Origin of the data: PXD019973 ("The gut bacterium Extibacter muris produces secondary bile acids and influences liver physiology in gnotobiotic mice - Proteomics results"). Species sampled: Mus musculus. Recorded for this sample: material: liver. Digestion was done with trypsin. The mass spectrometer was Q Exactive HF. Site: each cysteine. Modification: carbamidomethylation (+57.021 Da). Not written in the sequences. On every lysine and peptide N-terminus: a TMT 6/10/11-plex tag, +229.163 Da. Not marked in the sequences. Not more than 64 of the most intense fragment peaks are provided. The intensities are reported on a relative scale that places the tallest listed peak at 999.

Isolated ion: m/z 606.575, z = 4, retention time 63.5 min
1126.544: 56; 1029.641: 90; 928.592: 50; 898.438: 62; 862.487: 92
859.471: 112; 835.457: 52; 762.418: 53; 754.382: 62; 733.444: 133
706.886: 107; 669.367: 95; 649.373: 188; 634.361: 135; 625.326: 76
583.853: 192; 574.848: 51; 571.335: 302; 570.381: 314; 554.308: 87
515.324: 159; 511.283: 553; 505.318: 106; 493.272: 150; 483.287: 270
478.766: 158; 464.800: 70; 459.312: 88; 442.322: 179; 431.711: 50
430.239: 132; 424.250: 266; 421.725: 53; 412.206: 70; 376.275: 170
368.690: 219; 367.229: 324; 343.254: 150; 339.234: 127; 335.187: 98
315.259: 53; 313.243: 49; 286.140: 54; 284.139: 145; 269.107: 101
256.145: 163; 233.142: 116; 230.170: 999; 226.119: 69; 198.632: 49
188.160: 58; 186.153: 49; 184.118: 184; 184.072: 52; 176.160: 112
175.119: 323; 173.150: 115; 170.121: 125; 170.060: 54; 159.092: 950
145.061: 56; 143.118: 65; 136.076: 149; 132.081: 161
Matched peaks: 175.119 (y1); 571.335 (y4); 928.592 (y5); 464.800 (y5++); 1029.641 (y6); 515.324 (y6++); 583.853 (y7++); 649.373 (y8++); 706.886 (y9++); 835.457 (y12++); 367.229 (b1); 184.118 (b1++); 424.250 (b2); 511.283 (b3); 256.145 (b3++); 754.382 (b5); 898.438 (b7); 1126.544 (b9); 554.308 (y4-NH3); 574.848 (y7-H2O++); 493.272 (b3-H2O); 368.690 (b5-H2O++); 412.206 (b6-H2O++); 339.234 (a1); 483.287 (a3); 145.061 (internal GS); 269.107 (internal MH); 284.139 (internal PW); 286.140 (internal GLD); 459.312 (internal TK); 159.092 (Imm-W); 230.170 (intact tag)
Putative IDs:
  HGSWGSGLDMHTKPWIR (99%)
Modified residues: only the fixed ones
Formula: C104[13C]8H169N29[15N]2O27S
Monoisotopic mass: 2422.2734 Da
Matched intensity: 66%
Bonds covered: 12 of 16
Protein: Betaine--homocysteine S-methyltransferase 1 (Bhmt, O35490)
Position in protein: 328-344
Species: Mus musculus
Order taken from the database: W4-G5, S6-G7, P14-I16